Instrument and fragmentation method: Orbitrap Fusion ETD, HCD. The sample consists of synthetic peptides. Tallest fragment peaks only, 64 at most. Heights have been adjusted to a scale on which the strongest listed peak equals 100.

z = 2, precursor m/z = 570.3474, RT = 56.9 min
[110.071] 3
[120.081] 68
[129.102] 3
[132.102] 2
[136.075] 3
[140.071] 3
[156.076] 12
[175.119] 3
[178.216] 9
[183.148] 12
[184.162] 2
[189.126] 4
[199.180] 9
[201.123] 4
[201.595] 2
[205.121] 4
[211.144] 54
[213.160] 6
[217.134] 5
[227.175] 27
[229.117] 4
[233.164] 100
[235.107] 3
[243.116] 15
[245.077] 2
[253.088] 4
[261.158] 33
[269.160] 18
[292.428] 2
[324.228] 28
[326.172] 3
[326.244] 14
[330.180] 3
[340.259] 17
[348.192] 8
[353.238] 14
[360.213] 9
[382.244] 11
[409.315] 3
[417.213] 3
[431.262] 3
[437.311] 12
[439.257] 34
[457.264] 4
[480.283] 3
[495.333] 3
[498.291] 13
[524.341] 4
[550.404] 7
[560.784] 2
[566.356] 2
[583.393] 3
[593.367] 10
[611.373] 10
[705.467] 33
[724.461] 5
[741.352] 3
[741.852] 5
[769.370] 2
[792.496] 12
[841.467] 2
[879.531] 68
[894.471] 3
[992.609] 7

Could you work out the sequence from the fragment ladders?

The 2+ precursor ion, m/z 570.3474, has neutral mass 1138.680 Da.

Take water plus a proton (19.018) as the start and read the y series from the C-terminus:
y1 156.076: +137.058 = H
y2 269.160: +113.084 = L/I
y3 382.244: +113.084 = L/I
y4 495.333: +113.089 = L/I
y6 705.467: +210.134 = a gap consistent with L/I + P
y7 792.496: +87.029 = S
y8 879.531: +87.035 = S
y9 992.609: +113.078 = L/I
Gap between the last y ion and the whole peptide (MH+): 147.08 = F

Beginning at a proton (1.007), read the b ions from the N-terminus:
b2 261.158: +260.151 = a gap consistent with F + L/I
b3 348.192: +87.034 = S

Result: FLSS<210.134>LLLH, incomplete where a mass is shown. L is written for L/I.

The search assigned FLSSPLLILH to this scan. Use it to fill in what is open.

210.134 = PL (calculated 210.137)
Peptide mass: 1138.675 Da (calculated).

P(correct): 0.99
Marked peaks:
156.08 y1
269.16 y2
382.24 y3
495.33 y4
705.47 y6
353.24 y6^2
792.50 y7
879.53 y8
992.61 y9
261.16 b2
348.19 b3
431.26 y8-18^2
330.18 b3-18
417.21 b4-18
233.16 a2
183.15 int. PL-28
199.18 int. LL-28
201.12 int. LS
211.14 int. PL
227.18 int. LL
324.23 int. PLL
340.26 int. LLI
437.31 int. PLLI
550.40 int. PLLIL
110.07 immonium H
120.08 immonium F